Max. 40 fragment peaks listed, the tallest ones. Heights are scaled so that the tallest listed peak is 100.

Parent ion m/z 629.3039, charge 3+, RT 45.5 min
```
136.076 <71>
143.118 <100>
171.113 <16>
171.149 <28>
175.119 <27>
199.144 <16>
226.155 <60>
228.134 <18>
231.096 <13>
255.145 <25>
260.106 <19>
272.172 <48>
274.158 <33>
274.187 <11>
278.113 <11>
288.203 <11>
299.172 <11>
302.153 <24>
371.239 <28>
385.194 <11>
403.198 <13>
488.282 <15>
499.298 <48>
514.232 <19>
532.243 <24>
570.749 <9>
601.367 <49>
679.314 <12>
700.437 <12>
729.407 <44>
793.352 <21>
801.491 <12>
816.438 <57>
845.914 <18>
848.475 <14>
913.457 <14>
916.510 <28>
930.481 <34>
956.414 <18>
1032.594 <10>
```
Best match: [+57.0215]-LMTEFNYNSVMQVPR
Posterior probability: 0.90
Modifications: carbamidomethylation on the N-terminus
Chemical formula: C82H128N22O25S2
Theoretical neutral mass: 1884.8862 Da
Explained intensity: 71%
Bonds covered: 13 of 14
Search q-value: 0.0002
Observed mass: 1884.890 Da
Order not fixed by the main ion series: V10-M11
Fragment ions: 136.076: imm(Y); 143.118: a1+; 171.113: b1+; 175.119: y1+; 228.134: int. QV; 231.096: int. TE; 255.145: y2-NH3+; 260.106: int. MQ; 272.172: y2+; 274.158: a2+; 278.113: int. NY; 302.153: b2+; 371.239: y3+; 385.194: b3-H2O+; 403.198: b3+; 499.298: y4+; 514.232: b4-H2O+; 532.243: b4+; 679.314: b5+; 729.407: y6+; 793.352: b6+; 816.438: y7+; 913.457: y8-NH3+; 930.481: y8+; 956.414: b7+

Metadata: Conditions of this sample: method: data-dependent acquisition. The protease used was trypsin. MS2 fragmentation method: HCD.